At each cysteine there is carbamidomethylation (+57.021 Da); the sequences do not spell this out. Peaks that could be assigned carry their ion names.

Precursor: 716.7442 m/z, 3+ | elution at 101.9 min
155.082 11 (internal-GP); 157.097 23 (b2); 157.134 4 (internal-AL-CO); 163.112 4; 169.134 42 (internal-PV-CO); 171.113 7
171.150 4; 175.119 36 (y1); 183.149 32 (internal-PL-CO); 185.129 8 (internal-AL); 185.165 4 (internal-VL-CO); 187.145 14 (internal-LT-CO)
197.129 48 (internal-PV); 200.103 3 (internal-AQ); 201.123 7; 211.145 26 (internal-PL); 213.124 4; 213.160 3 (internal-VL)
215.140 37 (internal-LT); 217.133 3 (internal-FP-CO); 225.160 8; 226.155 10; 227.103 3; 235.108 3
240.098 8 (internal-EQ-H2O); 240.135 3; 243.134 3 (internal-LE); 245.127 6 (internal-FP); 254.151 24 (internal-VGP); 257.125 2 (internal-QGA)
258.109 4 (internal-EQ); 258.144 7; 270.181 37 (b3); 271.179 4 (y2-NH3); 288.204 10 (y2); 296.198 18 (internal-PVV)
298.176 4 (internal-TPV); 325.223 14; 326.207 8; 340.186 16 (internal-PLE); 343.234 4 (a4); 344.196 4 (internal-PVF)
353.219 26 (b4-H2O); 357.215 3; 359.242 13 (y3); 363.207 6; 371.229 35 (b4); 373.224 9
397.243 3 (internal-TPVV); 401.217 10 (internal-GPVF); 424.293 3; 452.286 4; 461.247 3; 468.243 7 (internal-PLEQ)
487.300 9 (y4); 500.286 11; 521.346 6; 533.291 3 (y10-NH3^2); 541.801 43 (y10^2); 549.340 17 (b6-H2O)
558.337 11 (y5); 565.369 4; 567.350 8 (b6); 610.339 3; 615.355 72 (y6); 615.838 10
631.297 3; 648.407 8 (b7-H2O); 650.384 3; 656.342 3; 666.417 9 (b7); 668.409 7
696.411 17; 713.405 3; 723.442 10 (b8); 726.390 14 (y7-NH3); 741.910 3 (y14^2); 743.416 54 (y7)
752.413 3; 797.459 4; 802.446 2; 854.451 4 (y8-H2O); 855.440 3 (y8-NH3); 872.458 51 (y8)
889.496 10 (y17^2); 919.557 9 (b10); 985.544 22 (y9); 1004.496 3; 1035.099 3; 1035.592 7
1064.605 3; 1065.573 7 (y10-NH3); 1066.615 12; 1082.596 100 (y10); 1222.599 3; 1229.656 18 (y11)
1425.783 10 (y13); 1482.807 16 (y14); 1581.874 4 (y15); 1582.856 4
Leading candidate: GVLTPVVGPVFPLEQGAQALR, firm
Mass error: +0.2 ppm
Bond coverage: 17 of 20
Protein: Oxidoreductase, zinc-binding dehydrogenase family (MXAN_6107, Q1CZD1)
Residues: 287-307
Protein's organism: Myxococcus xanthus
Observed mass: 2147.211 Da
Stretches of unproven order: G1-V2, P5-V6, P9-V10

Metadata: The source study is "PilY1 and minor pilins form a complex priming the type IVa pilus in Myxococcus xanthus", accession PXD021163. Organism: Myxococcus xanthus DK 1622. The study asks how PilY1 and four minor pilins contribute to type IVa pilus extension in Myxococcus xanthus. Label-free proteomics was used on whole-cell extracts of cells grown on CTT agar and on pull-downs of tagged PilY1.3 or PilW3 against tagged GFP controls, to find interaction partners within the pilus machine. Sample details: strain: DK1622 derivative. Cleavage enzyme: trypsin. The instrument was Q Exactive.